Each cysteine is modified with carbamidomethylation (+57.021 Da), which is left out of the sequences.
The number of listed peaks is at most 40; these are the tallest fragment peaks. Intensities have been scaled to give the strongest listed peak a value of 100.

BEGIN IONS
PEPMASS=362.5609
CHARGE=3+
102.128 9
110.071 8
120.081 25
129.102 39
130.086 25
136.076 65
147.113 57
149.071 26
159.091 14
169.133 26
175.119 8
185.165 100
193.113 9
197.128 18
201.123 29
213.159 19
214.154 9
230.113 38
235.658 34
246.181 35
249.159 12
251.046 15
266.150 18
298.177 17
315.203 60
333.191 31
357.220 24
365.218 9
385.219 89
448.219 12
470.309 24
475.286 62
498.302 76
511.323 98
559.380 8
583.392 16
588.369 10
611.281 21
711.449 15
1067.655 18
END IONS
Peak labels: y1 (147.113), y2 (246.181), y4 (475.286), y5 (588.369), b3 (385.219), b3++ (193.113), b4 (498.302), y1-H2O (129.102), y1-NH3 (130.086), a3 (357.220), a4 (470.309)
Interpretation: IRDILTQVK (very high, 99%)
Modifications: none
Formula: C48H88N14O14
Error: +0.4 ppm
Cleavages seen: 5 of 8
Protein: Insulin-like growth factor 2 mRNA-binding protein 1 (igf2bp1, Q08CK7)
Location: 555-563
Species: Danio rerio
Neutral mass: 1084.661 Da

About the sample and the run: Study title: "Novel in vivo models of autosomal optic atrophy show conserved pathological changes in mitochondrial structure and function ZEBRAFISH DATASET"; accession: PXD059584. Organism(s): Danio rerio. Sample conditions: material: larval heads. Cleaved with trypsin. Acquisition was done on Q Exactive. Multiply charged fragments may be listed at their singly charged m/z, since the data were charge-deconvoluted.